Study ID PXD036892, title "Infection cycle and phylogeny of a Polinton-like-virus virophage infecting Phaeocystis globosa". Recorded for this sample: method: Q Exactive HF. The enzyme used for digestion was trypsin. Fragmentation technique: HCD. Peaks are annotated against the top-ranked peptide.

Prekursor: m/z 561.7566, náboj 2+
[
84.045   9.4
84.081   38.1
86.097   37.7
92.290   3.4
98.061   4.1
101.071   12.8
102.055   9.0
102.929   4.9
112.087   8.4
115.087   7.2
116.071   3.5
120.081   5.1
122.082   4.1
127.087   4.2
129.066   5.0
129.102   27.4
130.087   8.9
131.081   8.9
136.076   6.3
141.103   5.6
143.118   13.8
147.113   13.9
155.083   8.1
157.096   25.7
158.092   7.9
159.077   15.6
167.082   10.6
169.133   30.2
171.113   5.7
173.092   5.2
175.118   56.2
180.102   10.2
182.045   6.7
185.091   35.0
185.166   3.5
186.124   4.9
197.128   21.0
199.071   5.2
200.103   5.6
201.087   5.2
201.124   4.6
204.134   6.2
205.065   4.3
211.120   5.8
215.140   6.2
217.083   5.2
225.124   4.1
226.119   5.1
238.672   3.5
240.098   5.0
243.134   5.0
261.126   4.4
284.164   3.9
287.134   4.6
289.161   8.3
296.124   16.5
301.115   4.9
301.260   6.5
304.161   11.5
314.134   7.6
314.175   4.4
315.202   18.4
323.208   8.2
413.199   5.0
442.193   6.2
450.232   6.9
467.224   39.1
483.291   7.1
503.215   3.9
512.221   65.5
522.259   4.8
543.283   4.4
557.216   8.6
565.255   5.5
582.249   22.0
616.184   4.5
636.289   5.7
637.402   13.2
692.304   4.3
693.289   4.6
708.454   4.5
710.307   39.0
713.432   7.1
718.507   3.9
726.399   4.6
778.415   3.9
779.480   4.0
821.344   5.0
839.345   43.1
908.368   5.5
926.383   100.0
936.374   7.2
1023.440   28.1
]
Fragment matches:
mz,ion
84.045,immonium E-H2O
101.071,immonium Q
102.055,immonium E
112.087,immonium R-NH3
136.076,immonium Y
157.096,internal-PS-CO
158.092,y1-NH3
167.082,internal-PS-H2O
169.133,a2
175.118,y1
185.091,internal-PS
197.128,b2
199.071,internal-SE-H2O
217.083,internal-SE
284.164,b3
287.134,y2-NH3
296.124,internal-PSE-H2O
304.161,y2
314.134,internal-PSE
413.199,b4
442.193,internal-PSEQ
467.224,y3
503.215,y8-H2O²⁺
512.221,y8²⁺
557.216,internal-PSEQD
582.249,y4
692.304,y5-H2O
693.289,y5-NH3
710.307,y5
821.344,y6-H2O
839.345,y6
908.368,y7-H2O
926.383,y7
1023.440,y8
Peptide: VPSEQDYER
Conf.: 0.99
Other candidates: nothing close
Calculated mass: 1121.4989 Da
Error: -0.2 ppm
Source protein: Pentatricopeptide repeat-containing protein-mitochondrial domain-containing protein (PANT1444_LOCUS21113, A0A7S0I5D6)
Residues: 229-237
Residues the ladder does not order: none